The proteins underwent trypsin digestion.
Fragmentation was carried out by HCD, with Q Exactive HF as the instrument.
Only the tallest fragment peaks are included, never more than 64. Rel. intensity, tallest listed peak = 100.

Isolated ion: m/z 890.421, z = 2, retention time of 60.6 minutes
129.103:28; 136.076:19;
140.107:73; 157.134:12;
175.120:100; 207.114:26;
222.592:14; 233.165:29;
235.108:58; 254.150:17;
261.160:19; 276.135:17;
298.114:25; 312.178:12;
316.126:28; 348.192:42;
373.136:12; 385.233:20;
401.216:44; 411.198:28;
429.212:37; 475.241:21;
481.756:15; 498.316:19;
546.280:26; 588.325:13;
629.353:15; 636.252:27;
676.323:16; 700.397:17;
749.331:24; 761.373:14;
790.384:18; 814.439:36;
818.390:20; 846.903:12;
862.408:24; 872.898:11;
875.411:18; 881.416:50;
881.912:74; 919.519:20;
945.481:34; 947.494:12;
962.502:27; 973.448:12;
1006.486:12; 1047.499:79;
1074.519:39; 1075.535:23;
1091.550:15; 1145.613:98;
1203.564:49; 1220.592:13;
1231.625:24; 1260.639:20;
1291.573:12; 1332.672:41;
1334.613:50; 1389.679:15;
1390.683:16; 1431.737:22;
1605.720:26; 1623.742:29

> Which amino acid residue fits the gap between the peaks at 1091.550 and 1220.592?
Observed 129.042, residue mass 129.043, matched to glutamate (E).

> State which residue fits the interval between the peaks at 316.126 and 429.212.
The step is 113.086; leucine or isoleucine (L/I) has residue mass 113.084 and matches it.

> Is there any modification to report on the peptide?
No modification to report.

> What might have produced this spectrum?
SGGGGLMEEMNAMLARR [0.99]

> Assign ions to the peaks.
y1 = 175.120; y8 = 962.502; y8 2+ = 481.756; y9 = 1091.550; y9 2+ = 546.280; y10 = 1220.592; y11 2+ = 676.323; y13 2+ = 761.373; y15 2+ = 818.390; y16 2+ = 846.903; b5 = 316.126; b6 = 429.212; b16 = 1605.720; y3-NH3 = 385.233; y4-NH3 = 498.316; y5-NH3 = 629.353; y6-NH3 = 700.397; y7-NH3 = 814.439; y8-NH3 = 945.481; y9-NH3 = 1074.519; y10-NH3 = 1203.564; y11-NH3 = 1334.613; b5-H2O = 298.114; b6-H2O = 411.198; a6 = 401.216; precursor-H2O 2+ = 881.416; precursor-NH3 2+ = 881.912

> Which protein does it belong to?
Vasodilator-stimulated phosphoprotein (VASP, P50552), residues 258 to 274.

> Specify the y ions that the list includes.
y1, y8, y9, y10, y11, y13, y15 and y16.

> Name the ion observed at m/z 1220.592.
At m/z 1220.592 the ion is y10, which denotes the last 10 residues (EEMNAMLARR), charge 1+.

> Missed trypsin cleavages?
1 altogether: after R16.